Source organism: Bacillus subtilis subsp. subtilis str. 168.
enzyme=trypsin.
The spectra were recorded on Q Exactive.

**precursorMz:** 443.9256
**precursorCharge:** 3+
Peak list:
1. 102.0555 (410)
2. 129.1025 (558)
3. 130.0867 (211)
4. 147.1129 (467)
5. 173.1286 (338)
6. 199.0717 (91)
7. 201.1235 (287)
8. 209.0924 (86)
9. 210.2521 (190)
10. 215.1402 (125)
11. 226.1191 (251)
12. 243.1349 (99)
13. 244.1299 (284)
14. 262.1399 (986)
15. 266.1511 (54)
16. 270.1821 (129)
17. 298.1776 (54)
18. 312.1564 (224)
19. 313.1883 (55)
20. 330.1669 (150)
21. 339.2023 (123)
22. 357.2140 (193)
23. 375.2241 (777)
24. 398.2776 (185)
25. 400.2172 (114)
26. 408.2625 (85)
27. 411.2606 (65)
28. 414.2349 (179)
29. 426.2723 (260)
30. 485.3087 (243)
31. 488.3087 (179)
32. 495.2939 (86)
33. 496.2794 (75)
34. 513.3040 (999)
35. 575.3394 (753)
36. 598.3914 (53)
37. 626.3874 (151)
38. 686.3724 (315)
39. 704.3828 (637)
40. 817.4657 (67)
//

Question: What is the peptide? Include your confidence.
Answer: DKIGVIESLLDK
Confidence: 0.99

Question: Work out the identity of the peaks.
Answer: 513.3040 b5 | 262.1399 y2 | 375.2241 y3 | 575.3394 y5 | 704.3828 y6 | 129.1025 y1-H2O | 147.1129 y1 | 102.0555 immonium E | 173.1286 SL-CO internal | 686.3724 y6-H2O | 201.1235 SL internal | 244.1299 b2 | 226.1191 b2-H2O | 485.3087 a5 | 312.1564 IES-H2O internal | 130.0867 y1-NH3 | 357.2140 b3 | 398.2776 KIGV internal | 414.2349 b4 | 488.3087 y4 | 626.3874 b6 | 330.1669 IES internal | 270.1821 IGV internal | 215.1402 IE-CO internal | 339.2023 b3-H2O | 243.1349 IE internal | 495.2939 b5-H2O | 496.2794 b5-NH3 | 817.4657 y7 | 598.3914 a6

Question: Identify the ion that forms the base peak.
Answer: Identity of m/z 513.3040: b5 - the first 5 residues (DKIGV), charge 1+.